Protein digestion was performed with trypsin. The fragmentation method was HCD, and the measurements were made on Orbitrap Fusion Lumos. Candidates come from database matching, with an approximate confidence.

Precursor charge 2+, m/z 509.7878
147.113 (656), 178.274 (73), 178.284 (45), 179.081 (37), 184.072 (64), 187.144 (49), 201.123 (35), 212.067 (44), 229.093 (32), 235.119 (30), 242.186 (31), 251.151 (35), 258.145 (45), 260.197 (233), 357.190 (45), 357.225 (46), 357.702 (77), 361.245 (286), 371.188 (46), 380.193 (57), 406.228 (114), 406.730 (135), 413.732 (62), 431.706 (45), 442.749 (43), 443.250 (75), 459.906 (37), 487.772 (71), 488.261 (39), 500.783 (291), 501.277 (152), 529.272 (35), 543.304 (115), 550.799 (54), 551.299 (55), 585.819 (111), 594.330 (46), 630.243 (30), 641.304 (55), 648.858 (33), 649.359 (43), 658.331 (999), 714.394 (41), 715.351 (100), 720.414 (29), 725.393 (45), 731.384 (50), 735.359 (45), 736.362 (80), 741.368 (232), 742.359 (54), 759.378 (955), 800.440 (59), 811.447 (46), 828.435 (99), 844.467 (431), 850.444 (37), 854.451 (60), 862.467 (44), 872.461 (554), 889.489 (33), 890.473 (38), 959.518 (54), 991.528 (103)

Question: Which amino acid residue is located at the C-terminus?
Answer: Lysine, i.e. K.

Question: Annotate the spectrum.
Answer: y1 (147.11); internal SL (201.12); y2-H2O (242.19); y2 (260.20); b3 (357.23); y3 (361.25); b6-H2O²⁺ (371.19); b6²⁺ (380.19); precursor-H2O²⁺ (500.78); precursor-NH3²⁺ (501.28); b4 (543.30); b5-NH3 (641.30); b5 (658.33); a6 (731.38); b6-H2O (741.37); b6-NH3 (742.36); b6 (759.38); a7 (844.47); b7-H2O (854.45); y7 (862.47); b7 (872.46)

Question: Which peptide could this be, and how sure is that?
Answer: RSLWDTIK (confidence 99%)

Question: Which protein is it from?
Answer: Abnormal spindle-like microcephaly-associated protein (ASPM, Q8IZT6, Homo sapiens), residues 148 to 155.

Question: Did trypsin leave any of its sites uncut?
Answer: Yes, 1: after R1.

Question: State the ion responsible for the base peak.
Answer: The ion b5 accounts for m/z 658.331: the first 5 residues (RSLWD), charge 1+.

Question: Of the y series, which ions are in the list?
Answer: y1, y2, y3 and y7.